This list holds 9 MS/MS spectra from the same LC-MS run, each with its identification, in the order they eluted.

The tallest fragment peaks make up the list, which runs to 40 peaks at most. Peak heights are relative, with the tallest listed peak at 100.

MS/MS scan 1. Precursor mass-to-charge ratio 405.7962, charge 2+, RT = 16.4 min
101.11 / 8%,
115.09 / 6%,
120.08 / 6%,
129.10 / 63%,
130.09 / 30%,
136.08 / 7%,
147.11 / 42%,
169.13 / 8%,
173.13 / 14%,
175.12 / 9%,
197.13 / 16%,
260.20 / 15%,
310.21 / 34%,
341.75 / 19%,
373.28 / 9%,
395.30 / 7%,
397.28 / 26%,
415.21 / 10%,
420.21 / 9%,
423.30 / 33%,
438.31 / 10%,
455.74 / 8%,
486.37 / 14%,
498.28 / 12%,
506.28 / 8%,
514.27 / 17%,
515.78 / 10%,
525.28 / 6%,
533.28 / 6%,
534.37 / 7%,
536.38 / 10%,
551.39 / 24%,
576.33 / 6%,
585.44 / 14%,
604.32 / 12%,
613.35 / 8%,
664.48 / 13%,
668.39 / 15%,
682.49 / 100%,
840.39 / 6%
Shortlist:
1) KPVIILK | 99%
Calculated mass: 809.5739 Da | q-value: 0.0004
Interpreted peaks: 682.49 y6, 129.10 y1-H2O, 147.11 y1, 310.21 int. PVI, 423.30 int. PVII, 130.09 y1-NH3, 397.28 p-NH3++, 551.39 b5, 341.75 y6++, 197.13 int. PV, 260.20 y2, 486.37 y4, 585.44 y5, 664.48 b6, 536.38 int. PVIIL, 438.31 b4, 373.28 y3, 101.11 a1, 169.13 int. PV-CO, 534.37 b5-NH3

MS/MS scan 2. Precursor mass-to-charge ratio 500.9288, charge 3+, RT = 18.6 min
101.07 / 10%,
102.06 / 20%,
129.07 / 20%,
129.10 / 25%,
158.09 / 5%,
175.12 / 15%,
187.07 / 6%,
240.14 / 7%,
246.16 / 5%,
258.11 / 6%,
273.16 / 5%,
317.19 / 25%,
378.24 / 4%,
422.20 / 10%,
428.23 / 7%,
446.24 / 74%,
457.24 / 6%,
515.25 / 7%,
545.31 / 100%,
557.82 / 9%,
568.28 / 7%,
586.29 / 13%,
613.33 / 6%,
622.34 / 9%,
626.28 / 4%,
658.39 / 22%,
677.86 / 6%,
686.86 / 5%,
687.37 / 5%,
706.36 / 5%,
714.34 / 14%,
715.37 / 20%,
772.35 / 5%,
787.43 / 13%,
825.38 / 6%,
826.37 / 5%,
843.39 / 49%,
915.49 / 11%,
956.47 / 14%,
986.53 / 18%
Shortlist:
1) AGEEKAQEIVEAAR | 99%
Calculated mass: 1499.7580 Da | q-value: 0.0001
Interpreted peaks: 545.31 y5, 446.24 y4, 843.39 b8, 317.19 y3, 658.39 y6, 715.37 y13++, 129.07 b2, 102.06 imm(E), 986.53 y9, 175.12 y1, 714.34 b7, 956.47 b9, 787.43 y7, 586.29 b6, 915.49 y8, 422.20 b8++, 101.07 a2, 557.82 y10++, 622.34 y11++, 568.28 b6-H2O, 428.23 y4-H2O, 515.25 b5, 677.86 y12-H2O++, 457.24 int. EKAQ, 187.07 int. GE, 825.38 b8-H2O, 258.11 b3, 613.33 y11-H2O++, 158.09 y1-NH3, 686.86 y12++, 826.37 b8-NH3, 273.16 y5++, 246.16 y2, 706.36 y13-H2O++

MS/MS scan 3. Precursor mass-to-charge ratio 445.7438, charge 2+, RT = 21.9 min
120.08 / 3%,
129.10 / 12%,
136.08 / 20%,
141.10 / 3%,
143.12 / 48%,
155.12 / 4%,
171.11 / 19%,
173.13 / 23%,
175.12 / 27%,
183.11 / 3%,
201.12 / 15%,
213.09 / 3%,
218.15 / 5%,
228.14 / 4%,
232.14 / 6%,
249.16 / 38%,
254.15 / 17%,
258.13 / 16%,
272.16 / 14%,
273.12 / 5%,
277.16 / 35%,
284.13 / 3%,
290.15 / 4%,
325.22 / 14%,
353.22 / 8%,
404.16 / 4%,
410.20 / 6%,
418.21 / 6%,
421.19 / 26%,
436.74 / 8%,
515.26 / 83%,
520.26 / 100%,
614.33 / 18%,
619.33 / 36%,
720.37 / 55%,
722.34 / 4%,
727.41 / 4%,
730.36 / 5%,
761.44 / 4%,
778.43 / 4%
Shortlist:
1) GLTVVMDR | 99%
Calculated mass: 889.4691 Da | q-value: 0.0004
Interpreted peaks: 520.26 y4, 720.37 y6, 143.12 a2, 619.33 y5, 175.12 y1, 421.19 y3, 173.13 int. TV-CO, 171.11 b2, 254.15 b3-H2O, 201.12 int. TV, 272.16 b3, 436.74 p-H2O++, 353.22 b4-H2O, 273.12 y2-NH3, 290.15 y2, 404.16 y3-NH3, 183.11 int. TV-H2O

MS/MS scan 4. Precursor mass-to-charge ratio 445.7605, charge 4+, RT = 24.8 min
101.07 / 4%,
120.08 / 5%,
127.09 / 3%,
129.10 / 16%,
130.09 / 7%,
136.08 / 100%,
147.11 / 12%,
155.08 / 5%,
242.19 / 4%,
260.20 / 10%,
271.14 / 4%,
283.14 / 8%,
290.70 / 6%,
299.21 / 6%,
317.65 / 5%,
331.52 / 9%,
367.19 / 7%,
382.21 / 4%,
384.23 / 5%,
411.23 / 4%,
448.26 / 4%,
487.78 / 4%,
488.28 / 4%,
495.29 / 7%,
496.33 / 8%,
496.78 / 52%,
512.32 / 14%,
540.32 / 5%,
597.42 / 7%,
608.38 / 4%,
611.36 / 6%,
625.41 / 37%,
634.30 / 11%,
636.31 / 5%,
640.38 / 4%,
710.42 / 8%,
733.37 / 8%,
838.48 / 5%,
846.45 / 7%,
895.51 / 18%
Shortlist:
1) IKGVNIYPGQVDHVLK | 99%
Calculated mass: 1779.0043 Da | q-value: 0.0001
Interpreted peaks: 136.08 imm(Y), 496.78 y9++, 625.41 b6, 895.51 y8, 129.10 y1-H2O, 512.32 b5, 147.11 y1, 634.30 int. PGQVDH, 260.20 y2, 331.52 y9+++, 496.33 y4, 710.42 y6, 283.14 int. PGQ, 597.42 a6, 495.29 b5-NH3, 130.09 y1-NH3, 299.21 b3, 611.36 y5, 155.08 int. PG, 838.48 y7, 384.23 int. GVNI, 448.26 y8++, 382.21 int. PGQV, 608.38 b6-NH3, 242.19 b2, 411.23 y7-NH3++, 271.14 int. GVN, 101.07 imm(Q), 487.78 y9-H2O++, 127.09 int. PG-CO

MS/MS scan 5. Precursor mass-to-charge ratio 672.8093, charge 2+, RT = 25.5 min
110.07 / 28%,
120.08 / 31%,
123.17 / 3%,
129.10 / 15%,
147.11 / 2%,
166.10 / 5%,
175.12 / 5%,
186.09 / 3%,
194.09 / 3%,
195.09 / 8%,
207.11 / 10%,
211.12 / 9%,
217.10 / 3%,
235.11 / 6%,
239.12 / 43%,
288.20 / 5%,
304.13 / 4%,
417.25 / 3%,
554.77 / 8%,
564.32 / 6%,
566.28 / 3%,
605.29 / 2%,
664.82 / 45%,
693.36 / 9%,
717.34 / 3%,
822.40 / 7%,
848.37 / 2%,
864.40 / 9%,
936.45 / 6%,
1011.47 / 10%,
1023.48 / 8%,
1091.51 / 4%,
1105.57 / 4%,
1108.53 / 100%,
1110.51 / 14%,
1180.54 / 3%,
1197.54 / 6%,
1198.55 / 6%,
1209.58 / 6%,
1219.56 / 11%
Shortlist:
1) FSSSNEEFEIR | 99%
Calculated mass: 1343.5994 Da | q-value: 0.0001
Interpreted peaks: 120.08 imm(F), 1110.51 y9, 207.11 a2, 693.36 y5, 1023.48 y8, 822.40 y6, 936.45 y7, 564.32 y4, 1198.55 y10 iso1, 1197.54 y10, 235.11 b2, 288.20 y2, 175.12 y1, 304.13 b3-H2O, 217.10 b2-H2O, 417.25 y3

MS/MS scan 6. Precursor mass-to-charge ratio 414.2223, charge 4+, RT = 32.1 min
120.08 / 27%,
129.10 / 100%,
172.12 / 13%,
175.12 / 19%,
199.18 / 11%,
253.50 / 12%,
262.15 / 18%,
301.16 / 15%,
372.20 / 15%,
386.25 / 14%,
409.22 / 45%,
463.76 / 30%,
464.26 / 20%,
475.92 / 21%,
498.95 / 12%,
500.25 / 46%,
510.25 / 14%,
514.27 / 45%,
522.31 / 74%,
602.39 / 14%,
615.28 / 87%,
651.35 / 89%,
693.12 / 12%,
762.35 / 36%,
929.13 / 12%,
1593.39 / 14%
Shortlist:
1) LDERVDFKELFSR | 99%
Calculated mass: 1652.8522 Da | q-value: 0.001
Interpreted peaks: 651.35 y5, 522.31 y4, 500.25 int. DERV, 514.27 b4, 409.22 y3, 463.76 y7++, 120.08 imm(F), 475.92 y11+++, 175.12 y1, 262.15 y2

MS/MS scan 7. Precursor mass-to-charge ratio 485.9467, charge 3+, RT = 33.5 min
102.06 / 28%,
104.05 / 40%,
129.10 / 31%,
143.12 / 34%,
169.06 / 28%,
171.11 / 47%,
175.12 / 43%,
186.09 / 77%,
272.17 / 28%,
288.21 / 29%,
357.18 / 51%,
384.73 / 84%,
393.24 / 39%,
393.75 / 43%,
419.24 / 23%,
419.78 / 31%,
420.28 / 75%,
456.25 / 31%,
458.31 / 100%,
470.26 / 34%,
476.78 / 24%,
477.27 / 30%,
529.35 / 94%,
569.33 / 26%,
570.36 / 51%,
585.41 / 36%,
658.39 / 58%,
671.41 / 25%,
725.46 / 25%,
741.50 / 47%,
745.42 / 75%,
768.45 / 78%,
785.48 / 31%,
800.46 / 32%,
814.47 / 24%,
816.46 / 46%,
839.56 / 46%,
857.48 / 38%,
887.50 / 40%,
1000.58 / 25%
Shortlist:
1) VADAVLAASEAGLIR | 99%
Calculated mass: 1454.8093 Da | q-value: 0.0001
Interpreted peaks: 458.31 y4, 529.35 y5, 745.42 y7, 658.39 y6, 357.18 b4, 171.11 b2, 816.46 y8, 175.12 y1, 887.50 y9, 143.12 a2, 456.25 b5, 288.21 y2, 102.06 imm(E), 569.33 b6, 1000.58 y10

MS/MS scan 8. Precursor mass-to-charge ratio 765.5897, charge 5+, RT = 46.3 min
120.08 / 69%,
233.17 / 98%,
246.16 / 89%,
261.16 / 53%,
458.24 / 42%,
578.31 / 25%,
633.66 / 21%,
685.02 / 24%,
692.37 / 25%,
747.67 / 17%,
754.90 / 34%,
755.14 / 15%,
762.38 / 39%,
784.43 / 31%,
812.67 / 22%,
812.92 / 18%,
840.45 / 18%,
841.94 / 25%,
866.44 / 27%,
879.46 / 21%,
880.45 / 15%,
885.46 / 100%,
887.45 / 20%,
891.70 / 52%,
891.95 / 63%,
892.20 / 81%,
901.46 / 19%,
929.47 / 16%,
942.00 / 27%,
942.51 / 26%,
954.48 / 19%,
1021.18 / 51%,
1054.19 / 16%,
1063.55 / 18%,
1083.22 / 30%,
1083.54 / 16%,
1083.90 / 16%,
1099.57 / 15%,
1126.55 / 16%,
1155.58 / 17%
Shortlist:
1) LFTSESVTEGHPDKVADQISDAILDEIIARDPDAR | 90%
Calculated mass: 3822.8912 Da | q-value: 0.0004
Interpreted peaks: 885.46 y16++, 233.17 a2, 246.16 y2, 120.08 imm(F), 261.16 b2, 458.24 y4, 784.43 y14++, 942.00 y17++, 841.94 y15++, 578.31 y10++, 692.37 y12++, 879.46 y24+++, 1063.55 y19++

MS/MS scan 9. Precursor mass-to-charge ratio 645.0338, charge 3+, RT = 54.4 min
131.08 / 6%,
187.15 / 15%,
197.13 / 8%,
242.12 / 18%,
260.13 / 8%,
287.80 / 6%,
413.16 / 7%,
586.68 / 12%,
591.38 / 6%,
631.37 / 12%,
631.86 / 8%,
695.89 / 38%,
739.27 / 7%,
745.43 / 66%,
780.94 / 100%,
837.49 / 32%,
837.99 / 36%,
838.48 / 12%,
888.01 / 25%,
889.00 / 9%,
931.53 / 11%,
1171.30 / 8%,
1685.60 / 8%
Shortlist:
1) ASTLAVELVSLEELFRR | 90%
Calculated mass: 1932.0680 Da | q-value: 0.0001
Interpreted peaks: 780.94 y13++, 745.43 y12++, 695.89 y11++, 837.99 y14++ iso1, 837.49 y14++, 888.01 y15++, 242.12 b3-H2O, 631.37 y10++, 931.53 y16++, 260.13 b3, 131.08 a2, 591.38 y4

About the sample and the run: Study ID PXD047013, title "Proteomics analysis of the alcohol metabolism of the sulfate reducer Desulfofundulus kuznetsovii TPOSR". The origin of the sample is Desulfofundulus sp. TPOSR. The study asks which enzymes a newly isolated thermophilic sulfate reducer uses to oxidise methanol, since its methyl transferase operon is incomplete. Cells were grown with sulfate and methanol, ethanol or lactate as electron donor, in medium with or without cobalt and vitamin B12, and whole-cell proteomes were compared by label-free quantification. Enzyme used for proteolysis: trypsin. Instrument used: Orbitrap Exploris 480. Fragmentation used: HCD.